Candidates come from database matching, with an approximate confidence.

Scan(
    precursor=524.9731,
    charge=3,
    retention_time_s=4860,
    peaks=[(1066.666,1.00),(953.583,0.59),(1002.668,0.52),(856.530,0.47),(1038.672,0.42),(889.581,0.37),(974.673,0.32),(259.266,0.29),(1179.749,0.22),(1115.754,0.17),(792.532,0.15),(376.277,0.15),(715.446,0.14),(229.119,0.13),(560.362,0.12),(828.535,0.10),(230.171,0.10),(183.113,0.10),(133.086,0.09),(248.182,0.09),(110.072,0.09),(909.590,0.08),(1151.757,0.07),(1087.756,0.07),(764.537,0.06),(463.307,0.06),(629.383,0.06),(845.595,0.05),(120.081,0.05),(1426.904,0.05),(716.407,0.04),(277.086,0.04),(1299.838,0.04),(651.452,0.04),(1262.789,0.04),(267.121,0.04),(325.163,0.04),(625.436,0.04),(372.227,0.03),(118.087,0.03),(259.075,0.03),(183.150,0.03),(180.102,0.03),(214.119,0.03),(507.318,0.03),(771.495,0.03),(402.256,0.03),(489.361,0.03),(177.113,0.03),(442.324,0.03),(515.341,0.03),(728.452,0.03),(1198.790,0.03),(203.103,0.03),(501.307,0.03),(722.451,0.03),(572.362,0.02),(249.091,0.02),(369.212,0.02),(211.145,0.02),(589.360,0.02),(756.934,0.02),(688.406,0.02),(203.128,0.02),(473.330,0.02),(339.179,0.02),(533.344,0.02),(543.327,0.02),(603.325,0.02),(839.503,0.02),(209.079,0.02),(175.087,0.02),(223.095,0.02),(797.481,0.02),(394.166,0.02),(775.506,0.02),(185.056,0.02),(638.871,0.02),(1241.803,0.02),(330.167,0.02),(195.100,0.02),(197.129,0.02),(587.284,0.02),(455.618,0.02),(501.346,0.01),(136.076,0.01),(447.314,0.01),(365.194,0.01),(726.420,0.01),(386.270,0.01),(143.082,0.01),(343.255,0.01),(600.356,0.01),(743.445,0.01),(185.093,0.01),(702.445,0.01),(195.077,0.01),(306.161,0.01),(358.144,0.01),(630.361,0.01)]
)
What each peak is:
y1 +V 118.087
y3 +M[+15.9949]E 394.166
b1 +[+229.1629]-R 386.270
b3 +PM[+15.9949] 630.361
b4 +I 743.445
b4++ 372.227
b5 +L 856.530
b6 +P 953.583
b7 +I 1066.666
b8 +I 1179.749
y2-H2O 229.119
y3-CH4SO 330.167
b4-NH3 726.420
b5-CH4SO 792.532
b5-NH3 839.503
b6-CH4SO 889.581
b7-CH4SO 1002.668
b8-CH4SO 1115.754
b9-CH4SO 1262.789
a4 715.446
a5 828.535
a7 1038.672
a8 1151.757
intact tag 230.171
Assignment: [+229.1629]-RPM[+15.9949]ILPIIM[+15.9949]EV
Match confidence: 0.99
Lower-ranked matches: none close
PTMs: a TMT 6/10/11-plex tag on the N-terminus, oxidation on M3 and oxidation on M9; Chemical formula: C68[13C]4H126N15[15N]O18S2; Calculated monoisotopic mass: 1571.8982 Da; Precursor error: -0.5 ppm; Intensity explained: 60%; Organism: Bacillus subtilis; Precursor neutral mass: 1571.897 Da; Stretches of unproven order: P2-M3, M9-E10

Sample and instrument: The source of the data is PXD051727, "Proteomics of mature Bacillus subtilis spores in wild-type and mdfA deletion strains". In terms of species, the sample is from Bacillus subtilis PY79. Experimental condition: strain: PY79; material: mature spores; extract: high pH reversed-phase peptide fraction; fraction: 6. Digestion: trypsin. MS used: Orbitrap Fusion.